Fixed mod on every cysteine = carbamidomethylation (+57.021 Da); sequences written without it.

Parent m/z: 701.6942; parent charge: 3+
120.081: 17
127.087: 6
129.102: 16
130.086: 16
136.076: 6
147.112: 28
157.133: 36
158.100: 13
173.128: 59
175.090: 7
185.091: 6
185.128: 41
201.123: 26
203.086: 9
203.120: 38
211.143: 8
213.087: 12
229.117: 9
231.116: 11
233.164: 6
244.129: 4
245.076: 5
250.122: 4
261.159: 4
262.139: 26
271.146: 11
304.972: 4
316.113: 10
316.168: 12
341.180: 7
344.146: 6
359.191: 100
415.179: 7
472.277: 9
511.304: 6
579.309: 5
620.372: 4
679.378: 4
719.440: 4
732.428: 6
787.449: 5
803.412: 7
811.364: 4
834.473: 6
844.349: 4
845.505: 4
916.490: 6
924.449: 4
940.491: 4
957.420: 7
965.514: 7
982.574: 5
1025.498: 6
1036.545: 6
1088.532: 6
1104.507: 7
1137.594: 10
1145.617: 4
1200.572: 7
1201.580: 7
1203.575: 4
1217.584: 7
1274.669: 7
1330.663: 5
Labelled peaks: y1 +K (147.112) | y2 +D (262.139) | y3 +P (359.191) | y4 +I (472.277) | y6 +FL (732.428) | y7 +L (845.505) | y8 +H (982.574) | y9 +Y (1145.617) | y10 +E (1274.669) | b2 +LA (185.128) | b3 +M (316.168) | y1-H2O (129.102) | y1-NH3 (130.086) | y2-H2O (244.129) | y3-H2O (341.180) | a2 (157.133) | int(AM-CO) (175.090) | int(PD-CO) (185.091) | int(VE-CO) (201.123) | int(AM) (203.086) | int(MV-CO) (203.120) | int(IP) (211.143) | int(PD) (213.087) | int(VE) (229.117) | int(MV) (231.116) | int(LF-CO) (233.164) | int(ED) (245.076) | int(LF) (261.159) | int(EDA) (316.113) | int(VED) (344.146) | int(VEDA) (415.179) | int(HLFL) (511.304) | immonium F (120.081) | immonium Y (136.076)
Proposed peptide: LAMVEDAVEYHLFLIPDK
Confidence: confident, 99%
Competing matches: n/a
Molecular formula: C98H151N21O28S | Matched intensity: 69% | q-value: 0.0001 | Protein match: Protein ecdysoneless homolog (Ecd, Q9CS74) | Species: Mus musculus | Residues the ladder does not order: L1-A2, V4-V8, F13-L14

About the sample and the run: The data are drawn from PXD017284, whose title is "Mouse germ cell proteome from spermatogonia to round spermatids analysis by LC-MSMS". In terms of species, the sample is from Mus musculus. Conditions of this sample: material: male germ cells; fraction: fraction 3. The peptides result from digestion with trypsin. Setup: Q Exactive HF, HCD.